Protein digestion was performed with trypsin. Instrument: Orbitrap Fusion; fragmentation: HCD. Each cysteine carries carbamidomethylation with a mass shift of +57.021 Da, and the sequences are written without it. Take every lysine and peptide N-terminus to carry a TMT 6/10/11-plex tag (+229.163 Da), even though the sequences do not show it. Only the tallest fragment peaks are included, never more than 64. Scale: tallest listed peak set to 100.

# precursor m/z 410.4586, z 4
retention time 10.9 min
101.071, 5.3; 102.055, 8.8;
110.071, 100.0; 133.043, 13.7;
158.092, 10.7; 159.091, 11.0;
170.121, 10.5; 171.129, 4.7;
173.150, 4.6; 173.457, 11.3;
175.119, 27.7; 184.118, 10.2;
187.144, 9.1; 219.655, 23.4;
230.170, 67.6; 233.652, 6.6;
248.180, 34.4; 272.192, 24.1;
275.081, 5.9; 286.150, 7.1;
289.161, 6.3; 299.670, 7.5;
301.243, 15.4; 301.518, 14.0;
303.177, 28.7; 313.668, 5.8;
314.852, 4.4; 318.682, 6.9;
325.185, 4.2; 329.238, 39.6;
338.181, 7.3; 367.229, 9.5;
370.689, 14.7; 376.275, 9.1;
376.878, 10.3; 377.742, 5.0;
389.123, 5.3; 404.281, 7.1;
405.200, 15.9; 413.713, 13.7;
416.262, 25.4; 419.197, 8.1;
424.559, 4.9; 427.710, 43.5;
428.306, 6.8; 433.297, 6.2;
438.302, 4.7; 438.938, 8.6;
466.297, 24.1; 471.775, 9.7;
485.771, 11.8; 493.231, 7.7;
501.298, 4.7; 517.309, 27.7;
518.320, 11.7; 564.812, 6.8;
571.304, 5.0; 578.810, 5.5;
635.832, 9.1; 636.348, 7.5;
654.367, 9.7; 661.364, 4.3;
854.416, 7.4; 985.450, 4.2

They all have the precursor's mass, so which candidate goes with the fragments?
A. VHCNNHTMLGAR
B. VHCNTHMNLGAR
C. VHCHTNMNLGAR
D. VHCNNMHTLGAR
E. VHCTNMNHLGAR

D, that is, VHCNNMHTLGAR. Matched b and y ions by option: 10 for A, 8 for B, 7 for C, 14 for D and 7 for E.

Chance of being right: 99%
Fragment annotation: 175.119 y1, 303.177 y3, 416.262 y4, 517.309 y5, 654.367 y6, 329.238 b1, 466.297 b2, 233.652 b2(2+), 313.668 b3(2+), 370.689 b4(2+), 854.416 b5, 427.710 b5(2+), 985.450 b6, 493.231 b6(2+), 158.092 y1-NH3, 286.150 y3-NH3, 318.682 y6-H2O(2+), 419.197 b5-NH3(2+), 301.243 a1, 438.302 a2, 275.081 CN internal, 389.123 CNN internal, 110.071 imm H, 133.043 imm C(cam), 230.170 tag ion